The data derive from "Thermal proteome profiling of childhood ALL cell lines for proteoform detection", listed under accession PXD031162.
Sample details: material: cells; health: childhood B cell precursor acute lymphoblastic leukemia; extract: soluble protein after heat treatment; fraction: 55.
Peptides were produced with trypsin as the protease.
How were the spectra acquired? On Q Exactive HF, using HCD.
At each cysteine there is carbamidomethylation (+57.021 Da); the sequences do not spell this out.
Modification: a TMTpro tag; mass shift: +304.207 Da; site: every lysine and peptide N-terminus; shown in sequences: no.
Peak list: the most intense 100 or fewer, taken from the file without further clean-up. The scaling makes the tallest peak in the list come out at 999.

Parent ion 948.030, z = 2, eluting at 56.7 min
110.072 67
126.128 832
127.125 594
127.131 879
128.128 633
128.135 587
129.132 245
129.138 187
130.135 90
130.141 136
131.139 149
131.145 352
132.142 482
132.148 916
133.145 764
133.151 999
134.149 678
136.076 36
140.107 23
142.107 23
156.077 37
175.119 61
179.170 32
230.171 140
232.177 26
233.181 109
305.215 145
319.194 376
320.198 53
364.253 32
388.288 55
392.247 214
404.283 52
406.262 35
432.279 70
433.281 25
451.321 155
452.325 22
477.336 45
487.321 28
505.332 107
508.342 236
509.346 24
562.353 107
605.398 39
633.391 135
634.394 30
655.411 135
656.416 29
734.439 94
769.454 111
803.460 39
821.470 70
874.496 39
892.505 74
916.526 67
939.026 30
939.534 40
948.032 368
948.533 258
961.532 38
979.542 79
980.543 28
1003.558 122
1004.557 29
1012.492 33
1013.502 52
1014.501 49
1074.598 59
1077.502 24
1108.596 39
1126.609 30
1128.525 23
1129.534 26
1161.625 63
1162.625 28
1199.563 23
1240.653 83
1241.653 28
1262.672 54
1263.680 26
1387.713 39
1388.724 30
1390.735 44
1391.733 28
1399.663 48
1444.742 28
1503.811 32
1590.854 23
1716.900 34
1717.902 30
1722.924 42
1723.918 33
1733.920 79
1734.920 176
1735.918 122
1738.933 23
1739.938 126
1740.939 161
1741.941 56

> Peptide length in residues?
Length: 13 residues.

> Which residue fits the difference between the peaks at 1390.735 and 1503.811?
The spacing comes out at 113.076. That corresponds to leucine or isoleucine (L/I), residue mass 113.084.

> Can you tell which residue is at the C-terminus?
The residue is lysine (K).

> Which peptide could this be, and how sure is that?
SLGATSASFNFGK (99%)

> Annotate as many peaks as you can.
126.13 -> reporter; 127.13 -> reporter; 127.13 -> reporter; 128.13 -> reporter; 128.14 -> reporter; 129.13 -> reporter; 129.14 -> reporter; 130.14 -> reporter; 130.14 -> reporter; 131.14 -> reporter; 131.15 -> reporter; 132.14 -> reporter; 132.15 -> reporter; 133.15 -> reporter; 133.15 -> reporter; 134.15 -> reporter; 305.22 -> cleaved tag; 364.25 -> a1+; 392.25 -> b1+; 451.32 -> y1+; 452.33 -> y1+ 13C; 477.34 -> a2+; 487.32 -> b2-H2O+; 505.33 -> b2+; 508.34 -> y2+; 509.35 -> y2+ 13C; 562.35 -> b3+; 605.40 -> a4+; 633.39 -> b4+; 634.39 -> b4+ 13C; 655.41 -> y3+; 656.42 -> y3+ 13C; 734.44 -> b5+; 769.45 -> y4+; 803.46 -> b6-H2O+; 821.47 -> b6+; 874.50 -> b7-H2O+; 892.51 -> b7+; 916.53 -> y5+; 939.03 -> precursor-H2O++; 939.53 -> precursor-H2O++ 13C; 948.03 -> precursor++; 948.53 -> precursor++ 13C; 961.53 -> b8-H2O+; 979.54 -> b8+; 980.54 -> b8+ 13C; 1003.56 -> y6+; 1004.56 -> y6+ 13C; 1074.60 -> y7+; 1108.60 -> b9-H2O+; 1126.61 -> b9+; 1161.63 -> y8+; 1162.63 -> y8+ 13C; 1240.65 -> b10+; 1241.65 -> b10+ 13C; 1262.67 -> y9+; 1263.68 -> y9+ 13C; 1387.71 -> b11+; 1388.72 -> b11+ 13C; 1390.74 -> y11+; 1391.73 -> y11+ 13C; 1444.74 -> b12+; 1503.81 -> y12+

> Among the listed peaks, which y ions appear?
y1, y2, y3, y4, y5, y6, y7, y8, y9, y11 and y12.

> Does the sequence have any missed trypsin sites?
No, none.